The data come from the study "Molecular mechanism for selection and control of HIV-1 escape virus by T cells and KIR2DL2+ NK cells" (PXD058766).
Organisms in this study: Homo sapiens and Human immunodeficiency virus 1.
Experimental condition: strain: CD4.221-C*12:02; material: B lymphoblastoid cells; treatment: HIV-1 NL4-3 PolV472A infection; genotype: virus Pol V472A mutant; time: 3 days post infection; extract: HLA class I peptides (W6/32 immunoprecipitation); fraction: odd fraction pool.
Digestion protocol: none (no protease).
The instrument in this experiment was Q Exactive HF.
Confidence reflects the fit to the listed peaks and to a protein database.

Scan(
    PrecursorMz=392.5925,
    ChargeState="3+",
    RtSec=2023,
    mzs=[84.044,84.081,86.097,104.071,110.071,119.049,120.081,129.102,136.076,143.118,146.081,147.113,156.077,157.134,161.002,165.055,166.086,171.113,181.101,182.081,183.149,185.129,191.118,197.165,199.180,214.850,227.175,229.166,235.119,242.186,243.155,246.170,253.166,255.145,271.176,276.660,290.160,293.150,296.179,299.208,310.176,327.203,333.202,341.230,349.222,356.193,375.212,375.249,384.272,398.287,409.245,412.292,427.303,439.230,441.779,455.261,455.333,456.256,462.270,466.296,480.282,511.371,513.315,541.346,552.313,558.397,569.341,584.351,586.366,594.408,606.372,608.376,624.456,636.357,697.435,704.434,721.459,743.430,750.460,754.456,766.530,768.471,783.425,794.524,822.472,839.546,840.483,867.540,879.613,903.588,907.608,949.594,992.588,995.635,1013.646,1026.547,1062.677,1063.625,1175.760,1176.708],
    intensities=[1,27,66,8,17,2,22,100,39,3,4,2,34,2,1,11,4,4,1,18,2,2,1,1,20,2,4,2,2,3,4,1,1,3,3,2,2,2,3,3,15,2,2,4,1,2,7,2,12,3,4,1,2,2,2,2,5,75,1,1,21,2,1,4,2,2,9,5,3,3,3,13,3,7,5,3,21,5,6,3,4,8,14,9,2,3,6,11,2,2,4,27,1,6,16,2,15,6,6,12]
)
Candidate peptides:
  LIIRKPVTVH (prob. 0.99)
Calculated monoisotopic mass: 1174.7550 Da
Backbone bonds with an ion: 7 of 9
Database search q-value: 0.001
Protein match: Large ribosomal subunit protein eL19 (RPL19, P84098)
Taxon: Homo sapiens
Fragment ions: y1 156.077, y2 255.145, y3 356.193, y4 455.261, y5 552.313, y5^2 276.660, y8 949.594, y9 1062.677, b2 227.175, b5 624.456, y8-18^2 466.296, a2 199.180, p 1175.760, internal-IRK 398.287, internal-IIRK 511.371, imm K-17 84.081, imm L/I 86.097, imm H 110.071
Likely also present: LARDLKAVKY, 3+, precursor 392.91. Ions: y1 182.081, b2 185.129, y2 310.176, b3 341.230, y3 409.245, b4 456.256, y4 480.282, b5 569.341, y5 608.376, b6 697.435, y6 721.459, b7 768.471, b8 867.540, y8 992.588, b9 995.635, y9 1063.625